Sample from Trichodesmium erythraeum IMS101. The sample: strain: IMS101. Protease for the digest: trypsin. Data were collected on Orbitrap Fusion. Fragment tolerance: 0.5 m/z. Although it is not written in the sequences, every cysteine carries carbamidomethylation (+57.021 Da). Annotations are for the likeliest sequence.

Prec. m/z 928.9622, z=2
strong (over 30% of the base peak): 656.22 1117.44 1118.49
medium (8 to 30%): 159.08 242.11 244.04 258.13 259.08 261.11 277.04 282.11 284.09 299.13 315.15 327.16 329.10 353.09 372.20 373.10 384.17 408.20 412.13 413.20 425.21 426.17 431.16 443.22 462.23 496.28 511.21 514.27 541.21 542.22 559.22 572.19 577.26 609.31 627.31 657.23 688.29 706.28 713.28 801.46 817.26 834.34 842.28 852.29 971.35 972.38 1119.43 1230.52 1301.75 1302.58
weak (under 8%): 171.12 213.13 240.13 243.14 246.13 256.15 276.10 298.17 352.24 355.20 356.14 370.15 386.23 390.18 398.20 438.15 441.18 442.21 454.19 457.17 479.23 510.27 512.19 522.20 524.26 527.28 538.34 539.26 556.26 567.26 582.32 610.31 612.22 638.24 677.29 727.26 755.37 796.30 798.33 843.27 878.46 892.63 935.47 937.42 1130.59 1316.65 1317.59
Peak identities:
ion	m/z
y2 +EK	276.10
y3 +W	462.23
y4 +D	577.26
y5 +E	706.28
y6 +Q	834.34
y8 +PW	1117.44
y9 +I	1230.52
b3 +SGL	258.13
b4 +Q	386.23
b5 +G	443.22
b6 +I	556.26
b7 +A	627.31
y5-18	688.29
b3-18	240.13
b5-18	425.21
b5-17	426.17
b6-18	538.34
b7-18	609.31
y4-18 or y8^2	559.22
W immonium	159.08
y8 M+1	1118.49
Suggested sequence: SGLQGIAIPWQEDWEK (near certain)
Theoretical neutral mass: 1855.9105 Da
Error: -0.3 ppm
Intensity explained: 36%
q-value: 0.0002
From protein: Cryptochrome DASH (Tery_4538, Q10W56)